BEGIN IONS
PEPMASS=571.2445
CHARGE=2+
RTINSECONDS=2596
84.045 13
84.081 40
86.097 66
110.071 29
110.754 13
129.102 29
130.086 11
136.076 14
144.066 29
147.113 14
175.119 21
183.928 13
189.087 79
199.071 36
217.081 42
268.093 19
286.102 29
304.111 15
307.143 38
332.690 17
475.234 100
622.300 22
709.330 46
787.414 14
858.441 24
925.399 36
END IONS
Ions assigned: {"147.113": "y1 +K", "307.143": "y2 +C(+57.02)", "475.234": "y4 +PA", "622.300": "y5 +F", "709.330": "y6 +S", "925.399": "y8 +SE", "217.081": "b2 +DT", "304.111": "b3 +S", "129.102": "y1-H2O", "130.086": "y1-NH3", "199.071": "b2-H2O", "286.102": "b3-H2O", "189.087": "a2", "84.045": "Imm-E-H2O", "84.081": "Imm-K-NH3"}
Interpretation: DTSESFPAC(+57.02)K [almost certain, 99%]
Monoisotopic mass: 1140.4757 Da | Mass error: -1.1 ppm | Intensity explained: 68% | Backbone bonds with an ion: 7 of 9 | Observed mass: 1140.474 Da

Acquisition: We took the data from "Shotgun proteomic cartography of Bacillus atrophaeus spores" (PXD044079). The material is from Bacillus atrophaeus ATCC 9372. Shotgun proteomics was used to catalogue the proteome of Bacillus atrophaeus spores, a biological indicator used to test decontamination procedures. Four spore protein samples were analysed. Conditions of this sample: strain: ATCC 9372; material: spores; extract: SDS-PAGE single band, trypsin digest. The digestion used trypsin. MS used: Q Exactive HF.